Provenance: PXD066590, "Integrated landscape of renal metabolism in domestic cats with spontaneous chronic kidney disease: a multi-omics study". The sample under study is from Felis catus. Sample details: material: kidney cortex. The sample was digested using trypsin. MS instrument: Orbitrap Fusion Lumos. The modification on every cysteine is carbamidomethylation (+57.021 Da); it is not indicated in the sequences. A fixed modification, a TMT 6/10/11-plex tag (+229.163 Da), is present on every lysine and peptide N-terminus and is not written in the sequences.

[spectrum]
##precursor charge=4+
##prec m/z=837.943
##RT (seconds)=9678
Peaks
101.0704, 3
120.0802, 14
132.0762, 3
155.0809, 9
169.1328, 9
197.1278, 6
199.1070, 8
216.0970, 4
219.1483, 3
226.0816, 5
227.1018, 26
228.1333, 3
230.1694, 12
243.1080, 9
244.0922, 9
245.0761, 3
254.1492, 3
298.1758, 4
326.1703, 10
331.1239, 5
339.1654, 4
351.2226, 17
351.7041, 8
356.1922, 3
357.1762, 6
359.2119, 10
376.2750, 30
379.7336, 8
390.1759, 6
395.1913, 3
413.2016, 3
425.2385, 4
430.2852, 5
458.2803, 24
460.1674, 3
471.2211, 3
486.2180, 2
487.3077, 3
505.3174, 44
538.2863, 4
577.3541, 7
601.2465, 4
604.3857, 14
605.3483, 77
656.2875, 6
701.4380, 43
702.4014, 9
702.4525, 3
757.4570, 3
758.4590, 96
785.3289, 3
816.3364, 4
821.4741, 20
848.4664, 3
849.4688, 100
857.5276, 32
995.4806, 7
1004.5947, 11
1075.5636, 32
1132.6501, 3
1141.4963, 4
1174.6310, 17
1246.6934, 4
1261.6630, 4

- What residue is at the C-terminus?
  Lysine, K.

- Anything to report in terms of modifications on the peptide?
  No.

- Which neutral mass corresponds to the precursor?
  In daltons, 3347.743, from (m/z − 1.00728) × 4.

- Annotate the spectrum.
  immonium Q = 101.0704, immonium F = 120.0802, int GP = 155.0809, int PV-CO = 169.1328, int PV = 197.1278, int PE-CO = 199.1070, int SQ = 216.0970, int PE = 227.1018, int LN = 228.1333, intact tag = 230.1694, int NQ = 243.1080, int QD = 244.0922, int DE = 245.0761, int VGP = 254.1492, int PEV = 326.1703, int SQD = 331.1239, int ELN-H2O = 339.1654, y4++ = 351.2226, int INQ = 356.1922, int ELN = 357.1762, b1 = 359.2119, y1 = 376.2750, y5++ = 379.7336, int NQF = 390.1759, int PEVS = 413.2016, a2 = 430.2852, b2 = 458.2803, int SQDE = 460.1674, int PFPE = 471.2211, int QDEL = 486.2180, y2-H2O = 487.3077, y2 = 505.3174, a3 = 577.3541, y3 = 604.3857, b3 = 605.3483, int PEVSQD = 656.2875, y4 = 701.4380, b4 = 702.4014, y5 = 758.4590, a5 = 821.4741, b5 = 849.4688, y6 = 857.5276, y7 = 1004.5947, b7 = 1075.5636, y8 = 1132.6501, b8 = 1174.6310, y9 = 1246.6934, b9 = 1261.6630

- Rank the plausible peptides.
  EVFPFPEVSQDELNEINQFVGPVEK
Confidence: 99%

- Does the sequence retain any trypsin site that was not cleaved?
  No missed sites.

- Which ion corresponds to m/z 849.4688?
  m/z 849.4688 represents b5, namely the first 5 residues (EVFPF), charge 1+.

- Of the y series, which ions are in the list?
  y1, y2, y3, y4, y5, y6, y7, y8 and y9.